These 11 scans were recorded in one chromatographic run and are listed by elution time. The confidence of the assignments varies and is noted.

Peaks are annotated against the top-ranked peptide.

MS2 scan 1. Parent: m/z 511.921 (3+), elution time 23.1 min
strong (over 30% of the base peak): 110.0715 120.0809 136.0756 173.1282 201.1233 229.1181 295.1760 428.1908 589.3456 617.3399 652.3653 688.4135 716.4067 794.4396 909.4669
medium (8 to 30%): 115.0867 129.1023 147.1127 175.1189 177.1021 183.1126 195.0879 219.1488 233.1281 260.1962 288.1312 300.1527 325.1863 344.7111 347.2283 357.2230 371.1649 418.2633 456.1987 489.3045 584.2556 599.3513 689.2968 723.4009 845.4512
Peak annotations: none
Hits: unassigned

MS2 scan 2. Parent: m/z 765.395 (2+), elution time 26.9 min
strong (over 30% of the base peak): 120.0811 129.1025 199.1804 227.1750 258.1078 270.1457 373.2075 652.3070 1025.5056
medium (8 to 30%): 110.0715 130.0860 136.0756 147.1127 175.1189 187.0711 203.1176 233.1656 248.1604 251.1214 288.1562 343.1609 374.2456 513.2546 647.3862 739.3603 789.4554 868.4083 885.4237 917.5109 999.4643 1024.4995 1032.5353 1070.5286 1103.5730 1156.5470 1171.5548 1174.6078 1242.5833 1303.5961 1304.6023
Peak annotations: none
Hits: unidentified

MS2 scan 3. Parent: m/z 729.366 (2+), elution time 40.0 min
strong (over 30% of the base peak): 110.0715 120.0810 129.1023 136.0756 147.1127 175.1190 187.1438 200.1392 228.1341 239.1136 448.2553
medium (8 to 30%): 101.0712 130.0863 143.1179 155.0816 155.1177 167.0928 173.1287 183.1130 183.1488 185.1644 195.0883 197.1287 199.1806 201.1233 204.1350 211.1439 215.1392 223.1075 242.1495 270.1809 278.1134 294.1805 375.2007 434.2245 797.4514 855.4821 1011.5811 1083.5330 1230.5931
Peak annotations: none
Hits: unknown

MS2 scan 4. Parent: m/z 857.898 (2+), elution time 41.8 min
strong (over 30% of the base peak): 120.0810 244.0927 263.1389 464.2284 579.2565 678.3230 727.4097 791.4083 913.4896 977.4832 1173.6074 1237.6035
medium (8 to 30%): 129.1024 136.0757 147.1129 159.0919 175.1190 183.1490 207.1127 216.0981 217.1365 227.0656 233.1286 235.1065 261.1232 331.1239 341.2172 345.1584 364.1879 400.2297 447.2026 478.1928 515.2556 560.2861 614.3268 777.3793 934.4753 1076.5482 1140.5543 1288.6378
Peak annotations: none
Hits: no reliable match

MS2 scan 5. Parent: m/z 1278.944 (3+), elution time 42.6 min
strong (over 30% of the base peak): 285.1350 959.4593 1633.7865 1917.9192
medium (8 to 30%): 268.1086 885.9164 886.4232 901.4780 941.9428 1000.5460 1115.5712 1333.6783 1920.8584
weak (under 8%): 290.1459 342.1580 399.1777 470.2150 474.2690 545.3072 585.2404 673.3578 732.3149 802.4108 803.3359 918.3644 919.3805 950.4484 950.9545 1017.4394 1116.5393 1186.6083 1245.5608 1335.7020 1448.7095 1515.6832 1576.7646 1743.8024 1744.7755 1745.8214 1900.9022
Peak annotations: none
Hits: no peptide assigned

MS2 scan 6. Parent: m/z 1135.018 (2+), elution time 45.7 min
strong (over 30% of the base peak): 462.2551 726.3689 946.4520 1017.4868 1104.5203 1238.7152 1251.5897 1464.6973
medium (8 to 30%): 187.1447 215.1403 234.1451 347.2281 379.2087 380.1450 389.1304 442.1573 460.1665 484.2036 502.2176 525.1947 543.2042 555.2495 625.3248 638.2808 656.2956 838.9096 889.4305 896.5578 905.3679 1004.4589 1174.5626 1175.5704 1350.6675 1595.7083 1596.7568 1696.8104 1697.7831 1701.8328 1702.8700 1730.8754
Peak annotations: none
Hits: unassigned

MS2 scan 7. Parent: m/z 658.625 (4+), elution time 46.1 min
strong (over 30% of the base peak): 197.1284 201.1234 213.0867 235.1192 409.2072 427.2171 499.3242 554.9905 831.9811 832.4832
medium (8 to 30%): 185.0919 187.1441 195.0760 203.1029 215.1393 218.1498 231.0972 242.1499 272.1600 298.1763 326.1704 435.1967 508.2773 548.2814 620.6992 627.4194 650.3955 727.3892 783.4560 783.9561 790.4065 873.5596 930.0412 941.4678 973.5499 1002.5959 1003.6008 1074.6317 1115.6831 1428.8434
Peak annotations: none
Hits: unassigned

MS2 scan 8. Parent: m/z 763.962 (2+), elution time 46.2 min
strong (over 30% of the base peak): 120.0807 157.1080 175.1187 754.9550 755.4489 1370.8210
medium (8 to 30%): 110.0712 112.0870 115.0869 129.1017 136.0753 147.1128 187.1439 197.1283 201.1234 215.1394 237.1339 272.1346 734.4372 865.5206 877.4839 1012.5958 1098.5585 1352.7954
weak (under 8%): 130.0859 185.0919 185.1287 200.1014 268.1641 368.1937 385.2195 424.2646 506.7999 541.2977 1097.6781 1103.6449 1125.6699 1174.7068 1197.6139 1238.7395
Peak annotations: 175.1187: y1 +R, 1370.8210: y12, 1012.5958: b9, 506.7999: b9^2, 1125.6699: b10 +L, 1238.7395: b11 +I, 1352.7954: b12 +N, 157.1080: y1-H2O, 272.1346: y2-NH3, 385.2195: y3-NH3, 1097.6781: a10, 754.9550: prec-H2O^2, 755.4489: prec-NH3^2, 187.1439: int. TL-CO, 197.1283: int. TL-H2O, 215.1394: int. TL, 112.0870: immonium R-NH3
Hits:
  RTLLGSRLDLINR 60%

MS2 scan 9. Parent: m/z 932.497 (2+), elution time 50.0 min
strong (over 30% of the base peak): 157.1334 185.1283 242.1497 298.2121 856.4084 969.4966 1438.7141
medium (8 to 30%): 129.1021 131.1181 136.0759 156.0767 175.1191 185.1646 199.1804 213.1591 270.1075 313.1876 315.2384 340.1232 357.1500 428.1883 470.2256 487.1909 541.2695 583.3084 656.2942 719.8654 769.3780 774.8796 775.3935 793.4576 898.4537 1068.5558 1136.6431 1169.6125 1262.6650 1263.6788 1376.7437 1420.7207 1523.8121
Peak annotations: none
Hits: unknown

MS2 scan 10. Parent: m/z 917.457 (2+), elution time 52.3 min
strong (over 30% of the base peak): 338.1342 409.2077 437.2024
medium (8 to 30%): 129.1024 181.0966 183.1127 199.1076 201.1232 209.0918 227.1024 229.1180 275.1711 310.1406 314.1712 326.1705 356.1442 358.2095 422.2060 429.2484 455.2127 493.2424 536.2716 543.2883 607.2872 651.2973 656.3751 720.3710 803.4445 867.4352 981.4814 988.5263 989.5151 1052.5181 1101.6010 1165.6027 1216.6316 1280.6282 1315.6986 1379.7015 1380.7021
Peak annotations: none
Hits: unassigned

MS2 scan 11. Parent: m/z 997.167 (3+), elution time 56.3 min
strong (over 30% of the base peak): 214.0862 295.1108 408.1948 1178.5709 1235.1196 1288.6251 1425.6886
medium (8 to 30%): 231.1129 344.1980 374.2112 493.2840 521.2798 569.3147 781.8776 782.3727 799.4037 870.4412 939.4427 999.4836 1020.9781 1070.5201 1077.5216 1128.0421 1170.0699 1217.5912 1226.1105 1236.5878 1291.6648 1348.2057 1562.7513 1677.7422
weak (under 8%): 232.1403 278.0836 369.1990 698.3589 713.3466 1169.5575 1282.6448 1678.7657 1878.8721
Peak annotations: 232.1403: y2 +GR, 369.1990: y3 +H, 569.3147: y5 +SL, 698.3589: y6 +E, 799.4037: y7 +T, 870.4412: y8 +A, 999.4836: y9 +E, 1070.5201: y10 +A, 1217.5912: y11 +F, 1288.6251: y12 +A, 1425.6886: y13 +H, 713.3466: y13^2, 1562.7513: y14 +H, 781.8776: y14^2, 939.4427: y17^2 +SLD, 1020.9781: y18^2 +Y, 1077.5216: y19^2 +L, 1128.0421: y20^2 +T, 1178.5709: y21^2 +T, 1235.1196: y22^2 +L, 1291.6648: y23^2 +I, 1348.2057: y24^2 +L, 295.1108: b2 +FM[Oxidation], 408.1948: b3 +L, 521.2798: b4 +I, 782.3727: y7-NH3, 1169.5575: y21-H2O^2, 1226.1105: y22-H2O^2, 1282.6448: y23-H2O^2, 231.1129: b2-CH4SO, 344.1980: b3-CH4SO, 493.2840: a4, 374.2112: int. M[Oxidation]LI
Hits:
  FM[Oxidation]LILTTLYSLDHHAFAEATESLHGR 99%
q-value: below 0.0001
Order not fixed by the main ion series: F1-M2, S10-D12, S22-L23, G25-R26

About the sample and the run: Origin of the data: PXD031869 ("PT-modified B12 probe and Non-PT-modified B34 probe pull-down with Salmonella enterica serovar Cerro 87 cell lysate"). Sample source (organism): Salmonella enterica subsp. enterica serovar Cerro. Streptavidin bead pull-down with biotinylated DNA probes, SDS-PAGE, in-gel trypsin digestion, Strata X desalting, nano-LC C18 (44 min gradient), Q Exactive HCD MS/MS, Mascot search. The sample: strain: Cerro 87; material: cell lysate pull-down; medium: LB; treatment: PT-modified DNA probe B12 pull-down. The proteins had been digested by trypsin. Mass spectrometer: Q Exactive.